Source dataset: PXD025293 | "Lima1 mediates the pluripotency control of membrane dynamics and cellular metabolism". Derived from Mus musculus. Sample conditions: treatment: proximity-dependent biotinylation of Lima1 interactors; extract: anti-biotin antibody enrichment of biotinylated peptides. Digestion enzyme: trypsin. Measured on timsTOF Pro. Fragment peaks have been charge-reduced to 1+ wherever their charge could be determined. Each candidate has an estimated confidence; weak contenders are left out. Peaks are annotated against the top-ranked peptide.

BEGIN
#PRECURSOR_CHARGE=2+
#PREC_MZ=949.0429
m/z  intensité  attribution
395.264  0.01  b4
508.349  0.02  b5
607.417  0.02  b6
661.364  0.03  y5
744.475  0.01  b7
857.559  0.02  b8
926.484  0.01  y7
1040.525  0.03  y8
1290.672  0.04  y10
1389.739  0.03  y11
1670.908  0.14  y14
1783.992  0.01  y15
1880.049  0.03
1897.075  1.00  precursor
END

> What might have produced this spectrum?
LLPAIVHINHQPFLER (0.99)

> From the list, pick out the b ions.
b4, b5, b6, b7 and b8.

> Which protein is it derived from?
Probable ATP-dependent RNA helicase DDX5 (Ddx5, Q61656), residues 149 to 164; the same sequence is also encoded elsewhere (other genes: 1).